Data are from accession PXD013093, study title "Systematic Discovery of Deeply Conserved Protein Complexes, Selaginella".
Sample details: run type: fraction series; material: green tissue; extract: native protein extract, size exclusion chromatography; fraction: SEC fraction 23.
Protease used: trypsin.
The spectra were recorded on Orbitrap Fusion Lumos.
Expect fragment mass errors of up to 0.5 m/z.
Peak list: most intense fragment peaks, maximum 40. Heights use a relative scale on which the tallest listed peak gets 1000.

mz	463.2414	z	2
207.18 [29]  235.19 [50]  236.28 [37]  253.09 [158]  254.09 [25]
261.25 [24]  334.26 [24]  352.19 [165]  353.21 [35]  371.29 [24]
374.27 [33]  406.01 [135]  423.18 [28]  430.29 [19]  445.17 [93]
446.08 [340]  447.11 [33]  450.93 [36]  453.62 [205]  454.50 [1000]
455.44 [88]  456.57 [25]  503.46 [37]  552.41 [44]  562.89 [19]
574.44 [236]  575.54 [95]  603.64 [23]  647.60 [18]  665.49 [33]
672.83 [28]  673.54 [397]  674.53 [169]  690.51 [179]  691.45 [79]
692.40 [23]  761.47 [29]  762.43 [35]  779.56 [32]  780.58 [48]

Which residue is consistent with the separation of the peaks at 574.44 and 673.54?
It works out to 99.10, which fits valine (V) (residue mass 99.07).

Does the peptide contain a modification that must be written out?
No, nothing to report.

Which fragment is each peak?
y2+ +NK (261.25) | y3+ +I (374.27) | y4+ +E (503.46) | y5+ +A (574.44) | y6+ +V (673.54) | y7++ +H (406.01) | b2+ +DH (253.09) | b3+ +V (352.19) | b4+ +A (423.18) | b5+ +E (552.41) | b6+ +I (665.49) | b7+ +N (779.56) | b2-H2O+ (235.19) | b3-H2O+ (334.26) | b7-H2O+ (761.47) | b7-NH3+ (762.43) | p-H2O++ (454.50) | b3+ isotope (353.21) | y5+ isotope (575.54) | y6+ isotope (674.53)

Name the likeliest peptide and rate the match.
DHVAEINK (0.99)